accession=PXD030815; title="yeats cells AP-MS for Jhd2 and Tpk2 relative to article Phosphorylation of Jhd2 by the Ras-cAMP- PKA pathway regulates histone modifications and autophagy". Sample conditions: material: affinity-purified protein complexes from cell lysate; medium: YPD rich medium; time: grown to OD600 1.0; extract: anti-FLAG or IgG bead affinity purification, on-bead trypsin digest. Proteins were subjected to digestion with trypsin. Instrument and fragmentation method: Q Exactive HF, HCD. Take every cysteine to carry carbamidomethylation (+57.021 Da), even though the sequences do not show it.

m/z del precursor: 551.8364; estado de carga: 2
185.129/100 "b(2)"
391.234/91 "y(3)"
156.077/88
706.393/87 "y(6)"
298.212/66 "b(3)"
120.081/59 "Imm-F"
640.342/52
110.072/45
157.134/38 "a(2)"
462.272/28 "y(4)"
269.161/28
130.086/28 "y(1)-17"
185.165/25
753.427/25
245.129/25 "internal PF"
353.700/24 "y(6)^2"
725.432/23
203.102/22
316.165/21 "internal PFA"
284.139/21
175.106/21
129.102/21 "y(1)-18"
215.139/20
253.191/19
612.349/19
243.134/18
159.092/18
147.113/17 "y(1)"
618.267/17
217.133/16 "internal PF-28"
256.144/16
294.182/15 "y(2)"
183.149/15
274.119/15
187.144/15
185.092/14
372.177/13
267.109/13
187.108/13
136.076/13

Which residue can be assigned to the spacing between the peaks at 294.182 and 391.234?
Difference 97.052, in line with proline (P) (residue mass 97.053).

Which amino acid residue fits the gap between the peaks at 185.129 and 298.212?
gap=113.083; residue=leucine or isoleucine (L/I); residue mass=113.084

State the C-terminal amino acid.
K (lysine).

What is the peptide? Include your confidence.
{"LALVPFAPFK": "99%"}

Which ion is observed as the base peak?
mz=185.129; ion=b(2); description=the first 2 residues (LA), charge 1+